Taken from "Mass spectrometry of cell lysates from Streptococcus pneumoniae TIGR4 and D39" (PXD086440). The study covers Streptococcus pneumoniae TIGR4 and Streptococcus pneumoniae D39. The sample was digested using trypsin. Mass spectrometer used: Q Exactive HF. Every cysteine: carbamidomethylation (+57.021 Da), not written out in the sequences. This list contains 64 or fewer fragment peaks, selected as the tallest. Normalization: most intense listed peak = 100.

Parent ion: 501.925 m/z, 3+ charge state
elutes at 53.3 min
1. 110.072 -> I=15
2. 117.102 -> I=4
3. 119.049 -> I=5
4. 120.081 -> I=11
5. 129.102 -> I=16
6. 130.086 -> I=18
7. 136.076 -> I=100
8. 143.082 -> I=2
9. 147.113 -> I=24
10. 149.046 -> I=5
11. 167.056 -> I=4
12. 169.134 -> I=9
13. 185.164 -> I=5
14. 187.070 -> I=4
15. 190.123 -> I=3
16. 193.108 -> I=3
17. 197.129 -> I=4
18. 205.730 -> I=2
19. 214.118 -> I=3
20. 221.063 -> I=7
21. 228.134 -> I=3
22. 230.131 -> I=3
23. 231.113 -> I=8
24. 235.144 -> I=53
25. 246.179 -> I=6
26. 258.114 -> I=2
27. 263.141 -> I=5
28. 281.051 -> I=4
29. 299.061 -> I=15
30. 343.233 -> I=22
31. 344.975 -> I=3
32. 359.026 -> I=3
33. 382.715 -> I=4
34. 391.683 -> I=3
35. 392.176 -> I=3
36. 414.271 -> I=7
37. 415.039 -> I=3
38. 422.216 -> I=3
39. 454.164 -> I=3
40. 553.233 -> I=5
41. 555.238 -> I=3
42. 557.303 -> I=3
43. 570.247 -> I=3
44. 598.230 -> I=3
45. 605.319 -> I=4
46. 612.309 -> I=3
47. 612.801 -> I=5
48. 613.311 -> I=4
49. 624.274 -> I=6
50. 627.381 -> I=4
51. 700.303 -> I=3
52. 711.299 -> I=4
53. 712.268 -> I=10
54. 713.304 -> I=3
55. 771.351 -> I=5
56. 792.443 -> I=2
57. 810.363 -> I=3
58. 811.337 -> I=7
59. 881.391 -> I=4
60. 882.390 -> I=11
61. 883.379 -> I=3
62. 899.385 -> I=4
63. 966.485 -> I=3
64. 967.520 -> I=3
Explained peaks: imm H (110.072), imm F (120.081), y1-H2O (129.102), y1-NH3 (130.086), imm Y (136.076), y1 (147.113), int(PV-CO) (169.134), int(PV) (197.129), int(NV) (214.118), int(VQ) (228.134), a2 (235.144), y2 (246.179), b2 (263.141), y3 (343.233), y4 (414.271), int(HNVA) (422.216), y11-H2O++ (612.309), y11-NH3++ (612.801), y6 (627.381), y9 (966.485)
First choice: YVQFSDHNVAPVK
How sure: 99%
Modifications: none | Molecular formula: C69H102N18O20 | Calculated monoisotopic mass: 1502.7518 Da | Intensity explained: 62% | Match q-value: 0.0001 | Source protein: Zinc-binding lipoprotein AdcA (adcA, O05703) | Neutral mass: 1502.753 Da | Order taken from the database: Y1-V2, Q3-F4, S5-H7, N8-V9